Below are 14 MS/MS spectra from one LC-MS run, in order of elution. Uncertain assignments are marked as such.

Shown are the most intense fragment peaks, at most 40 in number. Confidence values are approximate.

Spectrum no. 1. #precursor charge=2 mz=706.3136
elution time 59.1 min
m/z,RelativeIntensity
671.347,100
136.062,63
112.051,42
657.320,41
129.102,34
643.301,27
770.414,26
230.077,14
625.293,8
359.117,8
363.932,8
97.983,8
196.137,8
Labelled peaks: y7-H3PO4 671.347; prec-H3PO4++ 657.320; b6 643.301; y8-H3PO4 770.414; b2 230.077; b6-H2O 625.293; b3 359.117
Possible peptides:
- DNEGKVPS[Phospho]AATSR	0.55
- DNEGKVPSAATS[Phospho]R	0.20
- DNEGKVPSAAT[Phospho]SR	0.15
Observed mass: 1410.613 Da

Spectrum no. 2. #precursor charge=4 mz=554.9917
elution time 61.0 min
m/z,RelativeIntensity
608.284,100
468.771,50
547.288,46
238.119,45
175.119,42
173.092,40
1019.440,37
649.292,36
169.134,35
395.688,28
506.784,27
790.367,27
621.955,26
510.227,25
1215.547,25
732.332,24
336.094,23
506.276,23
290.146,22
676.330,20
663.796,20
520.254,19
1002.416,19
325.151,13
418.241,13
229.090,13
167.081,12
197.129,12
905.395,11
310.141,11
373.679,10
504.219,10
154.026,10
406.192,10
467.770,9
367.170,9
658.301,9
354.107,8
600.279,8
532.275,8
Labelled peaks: y10++ 608.284; y4 547.288; y1 175.119; b2 173.092; y8 1019.440; PEGHVE internal 649.292; PV-CO internal 169.134; y6++ 395.688; y6 790.367; y16+++ 621.955; y8++ 510.227; b3-H2O 336.094; y2 290.146; y5 676.330; y11-H2O++ 663.796; PEGHV internal 520.254; y8-NH3 1002.416; y3 418.241; PV internal 197.129; y7 905.395; b3 354.107
Possible peptides:
- ATT[Phospho]PEGHVEPVNDNEEKDR	0.95
Modified residues: phosphorylation on T3; Cleavages seen: 11 of 18; Observed mass: 2215.938 Da

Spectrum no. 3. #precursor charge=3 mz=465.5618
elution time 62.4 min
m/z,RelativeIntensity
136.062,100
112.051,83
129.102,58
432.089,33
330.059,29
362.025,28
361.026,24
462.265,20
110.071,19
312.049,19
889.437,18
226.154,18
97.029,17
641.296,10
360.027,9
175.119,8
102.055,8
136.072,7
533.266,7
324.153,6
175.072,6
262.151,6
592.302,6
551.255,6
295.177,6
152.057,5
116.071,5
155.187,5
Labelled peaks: y4 462.265; y8 889.437; y11++ 641.296; y1 175.119; immonium E 102.055; y2 262.151; y11-H3PO4++ 592.302
Possible peptides:
- IPKS[Phospho]PSNESLSR	0.85
Modified residues: phosphorylation on S4; Cleavages seen: 5 of 11; Observed mass: 1393.664 Da

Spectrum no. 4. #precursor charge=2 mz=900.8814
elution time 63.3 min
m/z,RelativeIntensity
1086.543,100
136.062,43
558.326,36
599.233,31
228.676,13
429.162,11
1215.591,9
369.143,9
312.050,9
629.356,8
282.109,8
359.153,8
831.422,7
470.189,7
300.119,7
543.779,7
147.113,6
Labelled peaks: y12 1086.543; y6 558.326; y13 1215.591; y7 629.356; b4-H3PO4 359.153; y9 831.422; y12++ 543.779; y1 147.113
Possible peptides:
- TSS[Phospho]TEEPSASDAPAATAK	0.30
- TS[Phospho]STEEPSASDAPAATAK	0.25
- T[Phospho]SSTEEPSASDAPAATAK	0.15
- TSST[Phospho]EEPSASDAPAATAK	0.15
Observed mass: 1799.748 Da

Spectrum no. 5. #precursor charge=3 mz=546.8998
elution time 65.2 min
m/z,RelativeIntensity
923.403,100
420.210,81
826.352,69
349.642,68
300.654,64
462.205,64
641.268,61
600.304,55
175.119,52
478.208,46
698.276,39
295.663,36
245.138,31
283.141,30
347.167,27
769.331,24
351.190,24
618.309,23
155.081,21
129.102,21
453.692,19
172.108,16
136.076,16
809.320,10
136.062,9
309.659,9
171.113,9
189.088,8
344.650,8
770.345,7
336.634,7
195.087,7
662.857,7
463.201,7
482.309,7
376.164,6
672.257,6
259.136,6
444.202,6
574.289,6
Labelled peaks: y8 923.403; b4-H3PO4 420.210; y7 826.352; b6-H2O++ 349.642; y8++ 462.205; y5 641.268; y1 175.119; y4 478.208; b6-H2O 698.276; PGQ internal 283.141; y3 347.167; y6 769.331; b3 351.190; b6-H3PO4 618.309; PG internal 155.081; y8-NH3++ 453.692; immonium Y 136.076; y7-NH3 809.320; b6-H3PO4++ 309.659; GH internal 195.087; y6-H2O++ 376.164; b5-H3PO4++ 259.136
Possible peptides:
- RGHS[Phospho]PTPGQYMGDR	0.99
Modified residues: phosphorylation on S4; Cleavages seen: 8 of 13; Observed mass: 1637.678 Da

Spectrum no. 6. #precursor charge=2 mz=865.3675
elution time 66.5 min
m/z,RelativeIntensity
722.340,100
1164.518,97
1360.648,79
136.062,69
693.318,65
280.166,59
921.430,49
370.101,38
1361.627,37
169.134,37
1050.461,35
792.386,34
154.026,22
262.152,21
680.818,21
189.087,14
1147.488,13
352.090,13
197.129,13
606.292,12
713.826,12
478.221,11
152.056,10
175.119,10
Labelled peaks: y13-H3PO4++ 722.340; y10 1164.518; y12 1360.648; y6 693.318; y8 921.430; b3 370.101; PV-CO internal 169.134; y7 792.386; y2 262.152; y12++ 680.818; b2 189.087; y10-NH3 1147.488; b3-H2O 352.090; PV internal 197.129; y4 478.221; y1 175.119
Possible peptides:
- TST[Phospho]PVNEEVSQSESR	0.98
Modified residues: phosphorylation on T3; Cleavages seen: 9 of 14; Observed mass: 1728.720 Da

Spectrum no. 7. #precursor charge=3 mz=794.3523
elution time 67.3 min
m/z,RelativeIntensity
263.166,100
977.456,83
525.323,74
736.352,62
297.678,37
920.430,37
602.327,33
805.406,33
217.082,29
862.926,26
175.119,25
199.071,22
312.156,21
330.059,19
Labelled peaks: y4++ 263.166; y17-H3PO4++ 977.456; y4 525.323; y5-H3PO4++ 297.678; y16-H3PO4++ 920.430; y6 805.406; b2 217.082; y15-H3PO4++ 862.926; y1 175.119; b2-H2O 199.071; b3-H2O 312.156
Possible peptides:
- ESINDDESNSENNKLS[Phospho]PPRR	0.65
- ESINDDES[Phospho]NSENNKLSPPRR	0.15
- ESINDDESNS[Phospho]ENNKLSPPRR	0.10
Observed mass: 2380.035 Da

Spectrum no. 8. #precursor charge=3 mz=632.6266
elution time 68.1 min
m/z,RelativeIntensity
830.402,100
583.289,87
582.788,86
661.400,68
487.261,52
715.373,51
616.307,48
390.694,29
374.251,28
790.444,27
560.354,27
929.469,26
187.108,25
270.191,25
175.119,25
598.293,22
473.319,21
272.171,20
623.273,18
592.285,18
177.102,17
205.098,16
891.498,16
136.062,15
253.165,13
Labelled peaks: y7 830.402; y4 487.261; y6 715.373; y5 616.307; y8 929.469; b2 270.191; y1 175.119; y5-H2O 598.293; y2 272.171; b2-NH3 253.165
Possible peptides:
- IRPASS[Phospho]M[Oxidation]GAVDVESQPR	0.50
- IRPAS[Phospho]SM[Oxidation]GAVDVESQPR	0.45
Observed mass: 1894.858 Da

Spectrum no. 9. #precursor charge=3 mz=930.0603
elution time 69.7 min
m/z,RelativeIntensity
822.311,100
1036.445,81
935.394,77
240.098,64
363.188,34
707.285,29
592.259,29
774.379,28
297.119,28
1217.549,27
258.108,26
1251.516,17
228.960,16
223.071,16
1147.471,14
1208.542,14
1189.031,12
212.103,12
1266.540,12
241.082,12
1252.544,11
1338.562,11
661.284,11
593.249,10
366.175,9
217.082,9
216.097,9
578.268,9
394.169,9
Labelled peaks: y7 822.311; y9 1036.445; y8 935.394; b2-H2O 240.098; y3 363.188; y6 707.285; y5 592.259; b3-H2O 297.119; b2 258.108; y10-NH3 1147.471; b2-NH3 241.082; y12 1338.562; b12++ 661.284; SE internal 217.082; SQ internal 216.097; b4-H2O 394.169
Possible peptides:
- EQGPPSTIKES[Phospho]SESSQTIDDNDSEK	0.25
- EQGPPS[Phospho]TIKESSESSQTIDDNDSEK	0.25
- EQGPPSTIKESS[Phospho]ESSQTIDDNDSEK	0.20
- EQGPPST[Phospho]IKESSESSQTIDDNDSEK	0.15
Observed mass: 2787.159 Da

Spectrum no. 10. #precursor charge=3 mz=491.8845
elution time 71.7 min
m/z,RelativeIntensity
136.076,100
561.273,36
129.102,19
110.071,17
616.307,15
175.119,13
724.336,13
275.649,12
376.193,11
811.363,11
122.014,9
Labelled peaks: immonium Y 136.076; y5 561.273; y1 175.119; y6 724.336; y3 376.193; y7 811.363
Possible peptides:
- STS[Phospho]PPLSYGQSNR	0.65
- S[Phospho]TSPPLSYGQSNR	0.15
- ST[Phospho]SPPLSYGQSNR	0.10
Observed mass: 1472.632 Da

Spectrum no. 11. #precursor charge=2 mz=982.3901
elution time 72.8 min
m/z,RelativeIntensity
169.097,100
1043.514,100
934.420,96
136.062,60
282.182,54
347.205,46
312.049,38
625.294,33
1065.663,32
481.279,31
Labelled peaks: b2 169.097; b3 282.182; y3 347.205; y5 625.294; b5 481.279
Possible peptides:
- APIAQAEC[Carbamidomethyl]S[Phospho]DTDYDTAR	0.60
- APIAQAEC[Carbamidomethyl]SDT[Phospho]DYDTAR	0.25
Observed mass: 1962.766 Da

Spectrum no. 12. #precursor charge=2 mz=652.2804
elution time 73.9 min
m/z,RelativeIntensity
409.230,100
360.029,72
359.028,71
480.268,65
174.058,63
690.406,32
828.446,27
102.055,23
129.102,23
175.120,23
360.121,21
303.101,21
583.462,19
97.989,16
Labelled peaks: y3 409.230; y4 480.268; b1 174.058; y6 690.406; immonium E 102.055; y1 175.120; b3 360.121; b2 303.101
Possible peptides:
- [Acetyl]-MEGSS[Phospho]PIAPHR	0.75
- [Acetyl]-MEGS[Phospho]SPIAPHR	0.25
Observed mass: 1302.546 Da

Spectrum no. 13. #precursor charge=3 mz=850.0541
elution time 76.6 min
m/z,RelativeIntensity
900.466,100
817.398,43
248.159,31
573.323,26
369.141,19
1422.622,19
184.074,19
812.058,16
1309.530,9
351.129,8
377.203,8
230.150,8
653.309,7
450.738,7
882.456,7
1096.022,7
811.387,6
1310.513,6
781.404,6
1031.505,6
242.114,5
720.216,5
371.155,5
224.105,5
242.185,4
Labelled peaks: y8 900.466; prec-H3PO4+++ 817.398; y2 248.159; y5 573.323; b8-H2O++ 369.141; b14-H3PO4 1422.622; b13-H3PO4 1309.530; y3 377.203; y2-H2O 230.150; PTEPVE internal 653.309; y8++ 450.738; y8-H2O 882.456; y20-H3PO4++ 1096.022; y19-H3PO4++ 1031.505; b3-H2O 242.114; b4-H2O 371.155; LK internal 242.185
Possible peptides:
- GTTEGGDHLS[Phospho]NEELKPTEPVETK	0.85
Modified residues: phosphorylation on S10; Cleavages seen: 4 of 22; Observed mass: 2547.140 Da

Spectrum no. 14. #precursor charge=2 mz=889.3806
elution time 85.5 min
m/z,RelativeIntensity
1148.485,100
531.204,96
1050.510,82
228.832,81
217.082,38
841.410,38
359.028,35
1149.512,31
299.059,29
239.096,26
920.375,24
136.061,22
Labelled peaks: y10 1148.485; b5 531.204; y10-H3PO4 1050.510; b2 217.082; y8 920.375
Possible peptides:
- TDENAVVESTSSFS[Phospho]PK	0.35
- TDENAVVESTSS[Phospho]FSPK	0.15
- TDENAVVES[Phospho]TSSFSPK	0.15
- TDENAVVESTS[Phospho]SFSPK	0.10
Observed mass: 1776.747 Da

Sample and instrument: Organism: Caenorhabditis elegans. Recorded for this sample: material: whole animals, neuronal proteins labelled by TurboID; genotype: pkc-1(nj3) loss of function; pan-neuronal TurboID; time: young adult; extract: streptavidin-enriched proteins, phosphopeptides. The protease used was trypsin. Spectra from Q Exactive HF, fragmentation method HCD.